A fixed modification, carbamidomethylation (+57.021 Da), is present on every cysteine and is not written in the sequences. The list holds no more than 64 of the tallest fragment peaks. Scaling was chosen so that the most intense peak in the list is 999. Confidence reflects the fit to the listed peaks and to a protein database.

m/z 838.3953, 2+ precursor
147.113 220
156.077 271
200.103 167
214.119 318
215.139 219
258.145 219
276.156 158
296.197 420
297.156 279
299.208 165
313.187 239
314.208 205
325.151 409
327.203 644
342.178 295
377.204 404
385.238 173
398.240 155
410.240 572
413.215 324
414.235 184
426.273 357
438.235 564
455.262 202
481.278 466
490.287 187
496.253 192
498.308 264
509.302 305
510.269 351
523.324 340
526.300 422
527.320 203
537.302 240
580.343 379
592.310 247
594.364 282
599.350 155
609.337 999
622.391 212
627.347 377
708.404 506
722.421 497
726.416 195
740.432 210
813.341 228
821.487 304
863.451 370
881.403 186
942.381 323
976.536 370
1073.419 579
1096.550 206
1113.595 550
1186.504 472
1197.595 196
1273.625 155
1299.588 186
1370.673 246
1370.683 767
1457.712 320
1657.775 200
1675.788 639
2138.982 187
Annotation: 147.113 y1, 276.156 y2, 377.204 y3, 490.287 y4, 863.451 y7, 976.536 y8, 1113.595 y9, 1273.625 y10, 1370.683 y11, 1457.712 y12, 813.341 b7, 942.381 b8, 1073.419 b9, 1186.504 b10, 1299.588 b11, 258.145 y2-H2O, 1675.788 prec
Interpretation: MSSPCHIEMILTEK (confidence 0.99)
PTMs: only the fixed ones | Intensity explained: 30% | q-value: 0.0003 | Precursor neutral mass: 1674.776 Da | Cleavage: one end was not made by the enzyme | Stretches of unproven order: M1-S2

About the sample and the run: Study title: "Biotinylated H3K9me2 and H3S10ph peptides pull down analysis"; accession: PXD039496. The specimen is from Mus musculus. Sample details: strain: EGFP-SSC cell line; material: spermatogonial stem cell lysate; treatment: H3K9me2 peptide bait; time: 48 h differentiation co-culture; extract: biotin-streptavidin peptide pull-down, on-bead digest. Peptides were produced with trypsin as the protease. The spectra were recorded on Orbitrap Fusion Lumos. Charge deconvolution was applied to those fragments whose charge was readable.